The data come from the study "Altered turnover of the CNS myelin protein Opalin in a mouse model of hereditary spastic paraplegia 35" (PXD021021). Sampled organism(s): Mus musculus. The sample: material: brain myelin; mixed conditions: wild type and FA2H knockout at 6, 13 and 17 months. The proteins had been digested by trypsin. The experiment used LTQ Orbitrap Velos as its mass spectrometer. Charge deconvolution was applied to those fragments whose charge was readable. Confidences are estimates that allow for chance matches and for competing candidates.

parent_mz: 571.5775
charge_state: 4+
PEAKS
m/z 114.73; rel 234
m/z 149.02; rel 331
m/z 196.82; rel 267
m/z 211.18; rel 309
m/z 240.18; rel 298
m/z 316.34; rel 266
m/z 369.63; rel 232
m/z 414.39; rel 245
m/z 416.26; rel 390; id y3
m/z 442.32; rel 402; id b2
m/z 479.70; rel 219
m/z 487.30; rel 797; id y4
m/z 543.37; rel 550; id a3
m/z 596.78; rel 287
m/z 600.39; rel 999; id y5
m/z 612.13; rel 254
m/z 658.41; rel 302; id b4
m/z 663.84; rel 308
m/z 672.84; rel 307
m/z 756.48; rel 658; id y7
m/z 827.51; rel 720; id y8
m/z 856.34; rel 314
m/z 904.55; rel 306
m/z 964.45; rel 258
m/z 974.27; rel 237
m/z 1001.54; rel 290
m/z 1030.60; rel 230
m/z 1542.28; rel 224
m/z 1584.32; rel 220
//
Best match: (+229.16)-VIESTQGLGNDLAGVLALQR (0.90)
Modified residues: a TMT 6/10/11-plex tag on the N-terminus
Chemical formula: C96[13C]4H172N27[15N]O32
Intensity explained: 46%
Cleavages seen: 7 of 19
Measured neutral mass: 2282.281 Da